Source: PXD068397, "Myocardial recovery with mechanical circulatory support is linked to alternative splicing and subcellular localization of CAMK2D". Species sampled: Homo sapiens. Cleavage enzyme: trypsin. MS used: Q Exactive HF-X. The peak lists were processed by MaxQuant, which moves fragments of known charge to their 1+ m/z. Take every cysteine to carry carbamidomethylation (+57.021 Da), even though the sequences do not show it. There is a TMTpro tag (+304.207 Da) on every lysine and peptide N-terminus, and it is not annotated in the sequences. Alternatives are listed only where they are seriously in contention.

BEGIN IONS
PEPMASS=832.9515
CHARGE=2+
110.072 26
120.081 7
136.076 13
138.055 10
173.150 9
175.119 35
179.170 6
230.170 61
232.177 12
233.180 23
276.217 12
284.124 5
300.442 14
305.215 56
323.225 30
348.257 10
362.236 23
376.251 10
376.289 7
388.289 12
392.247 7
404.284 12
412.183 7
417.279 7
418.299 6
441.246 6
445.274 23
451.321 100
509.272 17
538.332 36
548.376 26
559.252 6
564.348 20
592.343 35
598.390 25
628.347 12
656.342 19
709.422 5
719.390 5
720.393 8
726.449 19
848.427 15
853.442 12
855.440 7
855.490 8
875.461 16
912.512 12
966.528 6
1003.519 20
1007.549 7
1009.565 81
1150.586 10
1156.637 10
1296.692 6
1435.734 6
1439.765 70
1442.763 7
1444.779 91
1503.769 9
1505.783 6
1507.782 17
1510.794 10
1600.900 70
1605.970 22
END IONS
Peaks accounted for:
| m/z | ion |
|---|---|
| 120.081 | imm(F) |
| 284.124 | internal-PGE |
| 305.215 | intact tag |
| 362.236 | b1 |
| 412.183 | internal-PGEQ |
| 445.274 | b2-CH4SO |
| 451.321 | y1 |
| 509.272 | b2 |
| 559.252 | internal-PGEQF |
| 592.343 | b3-CH4SO |
| 598.390 | y2 |
| 628.347 | a3 |
| 656.342 | b3 |
| 709.422 | y3-NH3 |
| 726.449 | y3 |
| 855.490 | y4 |
| 875.461 | b6-CH4SO |
| 912.512 | y5 |
| 1003.519 | b7-CH4SO |
| 1009.565 | y6 |
| 1150.586 | b8-CH4SO |
| 1156.637 | y7 |
Top hit: GM(ox)FPGEQFK, 99%
PTMs: oxidation on M2
Intensity explained: 40%
Source protein: 1-acyl-sn-glycerol-3-phosphate acyltransferase gamma (AGPAT3, Q9NRZ7)
Location: 292-300
Protein's organism: Homo sapiens
Precursor neutral mass: 1663.888 Da